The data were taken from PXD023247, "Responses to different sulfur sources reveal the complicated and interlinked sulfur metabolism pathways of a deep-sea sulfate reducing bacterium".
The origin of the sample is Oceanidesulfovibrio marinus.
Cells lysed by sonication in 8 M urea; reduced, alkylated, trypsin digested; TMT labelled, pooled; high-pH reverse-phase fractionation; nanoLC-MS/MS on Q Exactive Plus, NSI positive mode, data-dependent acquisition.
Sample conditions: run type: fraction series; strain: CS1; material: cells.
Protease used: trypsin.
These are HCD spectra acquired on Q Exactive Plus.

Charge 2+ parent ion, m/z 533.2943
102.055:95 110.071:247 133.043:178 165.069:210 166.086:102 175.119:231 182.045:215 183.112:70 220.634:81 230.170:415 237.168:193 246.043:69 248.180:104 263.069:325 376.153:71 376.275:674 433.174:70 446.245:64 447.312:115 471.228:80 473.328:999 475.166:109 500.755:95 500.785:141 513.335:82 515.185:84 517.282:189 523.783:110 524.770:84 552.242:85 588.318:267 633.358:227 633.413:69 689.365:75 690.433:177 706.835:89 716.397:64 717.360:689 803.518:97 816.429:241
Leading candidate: DM(ox)LGVSAK(tmt)
Estimated probability: 99%
Alternative assignments: none found
Formula: C42[13C]4H81N10[15N]O15S; Monoisotopic mass: 1064.5739 Da; Mass error: +0.2 ppm; Cleavages seen: 5 of 7; Stretches of unproven order: D1-M2, V5-S6
Fragment annotation: 376.275 is y1; 447.312 is y2; 633.413 is y4; 690.433 is y5; 803.518 is y6; 263.069 is b2; 376.153 is b3; 433.174 is b4; 230.170 is whole tag